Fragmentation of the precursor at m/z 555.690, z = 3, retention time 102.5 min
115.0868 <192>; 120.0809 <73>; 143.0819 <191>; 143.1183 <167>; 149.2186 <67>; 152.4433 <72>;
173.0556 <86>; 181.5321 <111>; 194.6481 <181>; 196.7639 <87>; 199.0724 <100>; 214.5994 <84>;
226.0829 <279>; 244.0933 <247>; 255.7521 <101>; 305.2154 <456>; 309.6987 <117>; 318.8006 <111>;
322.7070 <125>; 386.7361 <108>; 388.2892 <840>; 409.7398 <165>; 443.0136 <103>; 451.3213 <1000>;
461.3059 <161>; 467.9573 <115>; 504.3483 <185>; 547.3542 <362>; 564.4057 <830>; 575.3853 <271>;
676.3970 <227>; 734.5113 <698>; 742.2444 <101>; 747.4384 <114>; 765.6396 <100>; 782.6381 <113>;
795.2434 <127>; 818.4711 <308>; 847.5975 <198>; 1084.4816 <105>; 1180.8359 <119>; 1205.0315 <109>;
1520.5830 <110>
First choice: AAK[TMTpro]NEIGILK[TMTpro] (high, 99%)
Elemental formula: C63[13C]14H135N15[15N]4O20
Calculated mass: 1664.0482 Da
Matched intensity: 61%
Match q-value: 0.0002
Protein match: CaM kinase-like vesicle-associated protein (Camkv, Q3UHL1)
Location: 66-75
Taxon: Mus musculus
Explained peaks: y(1) at 451.32, y(2) at 564.41, y(4) at 734.51, intact tag at 305.22, internal K[TMTpro]N at 547.35, b(5) at 818.47, internal NE-H2O at 226.08, b(3) at 575.39, internal NE at 244.09, internal K[TMTpro]NE at 676.40, y(5) at 847.60, a(2) at 115.09, b(2) at 143.08, internal AK[TMTpro] at 504.35, b(5)²⁺ at 409.74, internal AK[TMTpro]NE at 747.44

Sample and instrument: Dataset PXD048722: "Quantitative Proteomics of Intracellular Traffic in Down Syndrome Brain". The sample was taken from Mus musculus. Experimental condition: strain: Ts65Dn x B6C3F1 offspring; material: cerebral cortex synaptic fraction; extract: Triton-insoluble synaptic fraction. The protein sample was treated with trypsin for digestion. Data acquired on Orbitrap Fusion.